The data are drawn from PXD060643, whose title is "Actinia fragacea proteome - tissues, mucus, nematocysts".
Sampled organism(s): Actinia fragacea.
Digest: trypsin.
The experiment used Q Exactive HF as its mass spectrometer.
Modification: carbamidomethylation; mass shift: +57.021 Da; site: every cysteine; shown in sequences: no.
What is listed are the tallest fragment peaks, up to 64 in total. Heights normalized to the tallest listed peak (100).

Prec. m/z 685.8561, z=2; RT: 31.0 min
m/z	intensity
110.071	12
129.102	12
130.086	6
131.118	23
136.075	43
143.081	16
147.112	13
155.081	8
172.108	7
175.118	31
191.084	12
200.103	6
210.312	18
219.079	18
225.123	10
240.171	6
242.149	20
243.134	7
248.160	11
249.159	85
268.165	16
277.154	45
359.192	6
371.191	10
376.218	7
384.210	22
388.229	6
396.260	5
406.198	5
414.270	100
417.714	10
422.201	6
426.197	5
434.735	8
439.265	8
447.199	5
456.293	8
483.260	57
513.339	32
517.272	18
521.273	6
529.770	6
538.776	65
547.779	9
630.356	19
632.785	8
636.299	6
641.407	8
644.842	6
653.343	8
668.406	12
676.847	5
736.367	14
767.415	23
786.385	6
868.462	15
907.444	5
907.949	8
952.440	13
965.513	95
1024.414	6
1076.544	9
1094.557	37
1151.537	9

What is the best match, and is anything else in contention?
YIEPTHLENVR
Certainty: 0.99
Next best: none close

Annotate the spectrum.
110.071: imm(H)
136.075: imm(Y)
175.118: y1
225.123: int(IE-H2O)
243.134: int(IE)
249.159: a2
277.154: b2
384.210: y6 2+
388.229: y3
406.198: b3
434.735: y7 2+
483.260: y8 2+
517.272: y4
538.776: y9-H2O 2+
547.779: y9 2+
630.356: y5
676.847: precursor-H2O 2+
767.415: y6
868.462: y7
965.513: y8
1076.544: y9-H2O
1094.557: y9

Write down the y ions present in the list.
y1, y3, y4, y5, y6, y7, y8 and y9.

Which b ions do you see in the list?
b2 and b3.